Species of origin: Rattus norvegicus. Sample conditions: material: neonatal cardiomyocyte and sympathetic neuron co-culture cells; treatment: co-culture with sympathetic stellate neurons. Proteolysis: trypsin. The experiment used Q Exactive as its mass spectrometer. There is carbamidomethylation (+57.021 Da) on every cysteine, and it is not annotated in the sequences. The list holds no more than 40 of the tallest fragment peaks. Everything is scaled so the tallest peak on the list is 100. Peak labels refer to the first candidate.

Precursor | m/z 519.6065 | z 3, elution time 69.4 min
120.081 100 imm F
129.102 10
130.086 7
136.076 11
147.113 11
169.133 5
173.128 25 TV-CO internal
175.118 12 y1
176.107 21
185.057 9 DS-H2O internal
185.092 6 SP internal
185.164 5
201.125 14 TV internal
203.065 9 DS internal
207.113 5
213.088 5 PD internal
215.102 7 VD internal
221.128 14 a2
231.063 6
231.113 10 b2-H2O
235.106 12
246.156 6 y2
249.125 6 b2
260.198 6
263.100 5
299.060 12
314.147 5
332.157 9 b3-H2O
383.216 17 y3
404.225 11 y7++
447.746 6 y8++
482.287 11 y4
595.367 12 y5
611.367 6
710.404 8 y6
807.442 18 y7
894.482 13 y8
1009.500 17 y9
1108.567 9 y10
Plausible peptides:
#1 FTTVVDSPDLVHAR (prob. 99%)
Molecular formula: C69H109N19O22 | Monoisotopic mass: 1555.7995 Da | Precursor error: -1.1 ppm | Explained intensity: 74% | Bond coverage: 11 of 13 | Observed mass: 1555.798 Da | Order not shown by the fragments: F1-T2, T3-V4